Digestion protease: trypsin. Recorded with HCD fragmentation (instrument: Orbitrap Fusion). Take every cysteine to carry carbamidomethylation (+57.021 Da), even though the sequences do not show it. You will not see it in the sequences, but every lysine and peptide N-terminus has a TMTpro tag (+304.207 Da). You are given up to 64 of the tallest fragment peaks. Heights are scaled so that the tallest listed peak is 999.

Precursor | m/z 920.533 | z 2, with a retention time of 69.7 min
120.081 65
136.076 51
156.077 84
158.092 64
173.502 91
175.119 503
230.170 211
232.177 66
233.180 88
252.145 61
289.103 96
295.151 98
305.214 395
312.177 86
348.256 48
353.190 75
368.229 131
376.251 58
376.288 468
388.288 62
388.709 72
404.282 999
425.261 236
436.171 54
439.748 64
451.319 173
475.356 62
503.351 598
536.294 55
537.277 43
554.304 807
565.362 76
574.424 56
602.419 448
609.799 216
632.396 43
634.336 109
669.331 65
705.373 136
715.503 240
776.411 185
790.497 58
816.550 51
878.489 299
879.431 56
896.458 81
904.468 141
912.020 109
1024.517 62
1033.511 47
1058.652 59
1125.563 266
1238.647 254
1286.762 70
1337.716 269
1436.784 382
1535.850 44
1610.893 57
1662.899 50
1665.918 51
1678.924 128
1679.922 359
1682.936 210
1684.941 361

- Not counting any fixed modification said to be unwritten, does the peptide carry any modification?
  Modifications to report: none.

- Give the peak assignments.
  175.119 [y1 +R], 312.177 [y2 +H], 425.261 [y3 +L], 554.304 [y4 +E], 669.331 [y5 +D], 896.458 [y7 +NI], 1024.517 [y8 +Q], 1125.563 [y9 +T], 1238.647 [y10 +I], 1337.716 [y11 +V], 1436.784 [y12 +V], 404.282 [b1 +V], 503.351 [b2 +V], 602.419 [b3 +V], 715.503 [b4 +I], 816.550 [b5 +T], 1058.652 [b7 +QN], 1286.762 [b9 +ID], 158.092 [y1-NH3], 295.151 [y2-NH3], 536.294 [y4-H2O], 537.277 [y4-NH3], 879.431 [y7-NH3], 376.288 [a1], 475.356 [a2], 574.424 [a3], 912.020 [precursor-NH3^2], 305.214 [cleaved tag]

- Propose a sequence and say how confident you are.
  VVVITQNIDELHR
Match confidence: 0.99
Other possibilities: none close

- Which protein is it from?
  NAD-dependent protein deacylase sirtuin-5, mitochondrial (Sirt5, Q68FX9), residues 135 to 147.